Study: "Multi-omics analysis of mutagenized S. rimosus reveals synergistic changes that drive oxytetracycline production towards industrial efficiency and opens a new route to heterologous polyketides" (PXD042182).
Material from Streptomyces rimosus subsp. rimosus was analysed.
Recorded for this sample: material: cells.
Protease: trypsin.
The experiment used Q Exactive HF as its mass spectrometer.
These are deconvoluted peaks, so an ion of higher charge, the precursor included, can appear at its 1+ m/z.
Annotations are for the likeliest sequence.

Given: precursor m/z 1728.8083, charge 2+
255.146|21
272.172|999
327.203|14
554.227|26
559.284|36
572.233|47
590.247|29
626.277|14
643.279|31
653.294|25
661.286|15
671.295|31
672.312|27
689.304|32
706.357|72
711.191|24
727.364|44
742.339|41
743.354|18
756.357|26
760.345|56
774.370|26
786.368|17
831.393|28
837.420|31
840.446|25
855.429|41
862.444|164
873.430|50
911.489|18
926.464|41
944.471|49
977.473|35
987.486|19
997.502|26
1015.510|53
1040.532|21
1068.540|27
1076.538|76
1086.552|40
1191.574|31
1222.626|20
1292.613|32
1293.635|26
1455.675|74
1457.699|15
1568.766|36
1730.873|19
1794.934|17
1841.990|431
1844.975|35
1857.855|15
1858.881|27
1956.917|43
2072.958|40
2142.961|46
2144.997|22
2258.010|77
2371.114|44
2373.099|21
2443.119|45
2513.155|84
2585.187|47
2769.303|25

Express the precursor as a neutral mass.
3455.602 Da, where the mass equals 2 times (m/z − 1.00728).

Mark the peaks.
255.146: y2-NH3, 272.172: y2, 327.203: int ALAA, 559.284: y5, 572.233: b7-H2O, 590.247: b7, 671.295: b8-H2O, 689.304: b8, 706.357: y6, 742.339: b9-H2O, 760.345: b9, 855.429: b10-H2O, 862.444: y8, 873.430: b10, 926.464: b11-H2O, 944.471: b11, 977.473: y9, 997.502: b12-H2O, 1015.510: b12, 1068.540: b13-H2O, 1076.538: y10, 1086.552: b13, 1191.574: y11, 1292.613: y12, 1455.675: y13, 1568.766: y14, 1857.855: y16, 1956.917: y17, 2142.961: y19, 2258.010: y20, 2371.114: y21, 2513.155: y23

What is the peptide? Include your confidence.
1. GGSDTTAVALAAALDADVC[+57.0215]EIYTDVDGVFTADPR (confidence 99%)